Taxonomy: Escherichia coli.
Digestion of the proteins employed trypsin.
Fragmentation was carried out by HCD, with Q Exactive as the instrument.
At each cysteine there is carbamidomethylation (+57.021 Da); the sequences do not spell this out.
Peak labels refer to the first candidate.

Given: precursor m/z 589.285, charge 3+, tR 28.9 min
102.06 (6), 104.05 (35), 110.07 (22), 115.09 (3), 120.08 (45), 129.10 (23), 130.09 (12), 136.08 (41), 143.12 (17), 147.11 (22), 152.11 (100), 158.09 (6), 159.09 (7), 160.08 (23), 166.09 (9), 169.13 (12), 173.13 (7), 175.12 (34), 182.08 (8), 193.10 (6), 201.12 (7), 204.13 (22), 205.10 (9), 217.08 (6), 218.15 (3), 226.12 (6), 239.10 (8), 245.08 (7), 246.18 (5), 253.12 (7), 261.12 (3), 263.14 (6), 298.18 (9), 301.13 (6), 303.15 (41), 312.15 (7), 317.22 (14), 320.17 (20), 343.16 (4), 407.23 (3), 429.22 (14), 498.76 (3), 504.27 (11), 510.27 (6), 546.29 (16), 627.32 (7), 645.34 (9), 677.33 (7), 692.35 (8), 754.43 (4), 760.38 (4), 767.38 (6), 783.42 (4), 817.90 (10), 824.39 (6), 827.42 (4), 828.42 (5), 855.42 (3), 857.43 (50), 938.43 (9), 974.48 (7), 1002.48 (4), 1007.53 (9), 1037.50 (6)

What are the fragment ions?
147.11: y1+; 204.13: y2+; 317.22: y3+; 546.29: y6+; 677.33: y7+; 824.39: y8+; 938.43: y9+; 1037.50: y10+; 767.38: y13++; 817.90: y14++; 429.22: b3+; 129.10: y1-H2O+; 130.09: y1-NH3+; 205.10: a2+; 343.16: int(GGDL); 104.05: M immonium; 110.07: H immonium; 120.08: F immonium; 136.08: Y immonium

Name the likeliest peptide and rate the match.
MTK[Crotonyl]YHVNFMGGDLGK, 99%